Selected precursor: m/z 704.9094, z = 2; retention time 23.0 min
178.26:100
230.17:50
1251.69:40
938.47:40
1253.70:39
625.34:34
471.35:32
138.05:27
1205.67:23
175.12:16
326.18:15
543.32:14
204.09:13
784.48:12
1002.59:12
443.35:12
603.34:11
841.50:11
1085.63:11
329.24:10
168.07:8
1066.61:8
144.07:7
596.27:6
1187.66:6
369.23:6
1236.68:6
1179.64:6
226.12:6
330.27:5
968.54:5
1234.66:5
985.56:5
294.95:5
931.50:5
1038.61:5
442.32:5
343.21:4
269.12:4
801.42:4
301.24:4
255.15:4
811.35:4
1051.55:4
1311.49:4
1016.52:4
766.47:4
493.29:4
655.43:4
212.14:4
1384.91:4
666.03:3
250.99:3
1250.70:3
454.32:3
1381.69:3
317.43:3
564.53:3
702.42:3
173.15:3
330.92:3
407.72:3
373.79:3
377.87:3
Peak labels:
175.12,y1 +R
343.21,y3 +PA
625.34,y6 +GPQ
938.47,y9 +PSE
1051.55,y10 +L
471.35,b2 +K[+229.1629]L
655.43,b4 +PS
784.48,b5 +E
841.50,b6 +G
1066.61,b8 +PQ
326.18,y3-NH3
454.32,b2-NH3
766.47,b5-H2O
330.27,a1
443.35,a2
1038.61,a8
596.27,internal PSEGPQ
230.17,whole tag
Peptide candidates:
1) K[+229.1629]LPSEGPQPAR [0.80]
2) [+229.1629]-KLPSEGPQPAR [0.15]
The site of the modification is ambiguous.
From protein: Flavin reductase (NADPH) (Blvrb, A0A9J7JXS9) | Position in protein: 39-49 | Species: Cricetulus griseus

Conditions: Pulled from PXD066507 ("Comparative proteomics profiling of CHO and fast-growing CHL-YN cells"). The sample was taken from Cricetulus griseus. Conditions of this sample: tmt channels: CHO-K1-IgG cells, CHL-YN-IgG cells, lung tissue (triplicates); fraction: 23. Digestion of the proteins employed trypsin. Peptides were fragmented with HCD and the spectra were recorded on Orbitrap Fusion Lumos.